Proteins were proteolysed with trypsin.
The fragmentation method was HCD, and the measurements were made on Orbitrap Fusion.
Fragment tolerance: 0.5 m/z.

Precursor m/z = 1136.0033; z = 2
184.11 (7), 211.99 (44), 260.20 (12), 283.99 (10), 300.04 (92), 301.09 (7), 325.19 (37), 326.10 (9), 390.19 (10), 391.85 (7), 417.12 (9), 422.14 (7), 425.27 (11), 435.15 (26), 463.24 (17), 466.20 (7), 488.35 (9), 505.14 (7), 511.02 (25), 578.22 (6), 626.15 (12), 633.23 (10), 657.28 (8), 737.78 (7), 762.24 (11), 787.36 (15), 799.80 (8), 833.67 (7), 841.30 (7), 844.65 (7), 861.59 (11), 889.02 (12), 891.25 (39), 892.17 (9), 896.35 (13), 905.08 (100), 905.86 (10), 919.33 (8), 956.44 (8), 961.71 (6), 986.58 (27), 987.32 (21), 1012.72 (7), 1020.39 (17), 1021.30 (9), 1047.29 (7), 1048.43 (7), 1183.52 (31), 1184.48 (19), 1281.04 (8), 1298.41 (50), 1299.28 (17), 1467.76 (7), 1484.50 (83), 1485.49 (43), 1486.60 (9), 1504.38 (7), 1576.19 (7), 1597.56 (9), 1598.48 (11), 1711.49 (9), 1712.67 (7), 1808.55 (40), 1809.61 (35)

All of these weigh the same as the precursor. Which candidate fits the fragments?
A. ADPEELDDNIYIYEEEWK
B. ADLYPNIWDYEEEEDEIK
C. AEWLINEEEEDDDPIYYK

The answer is B.

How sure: high
Assignments:
y2 260.20
b3 300.04
a4 435.15
b4 463.24
y5 633.23
b6-NH3 657.28
y6 762.24
b7 787.36
y12 2+ 799.80
y7 891.25
y7 iso1 892.17
y14 2+ 905.08
b8-NH3 956.44
y15 2+ 986.58
y8 1020.39
y8 iso1 1021.30
y9 1183.52
y9 iso1 1184.48
y10 1298.41
y10 iso1 1299.28
y11 1484.50
y11 iso1 1485.49
y12 1597.56
y12 iso1 1598.48
y13 1711.49
y13 iso1 1712.67
y14 1808.55
y14 iso1 1809.61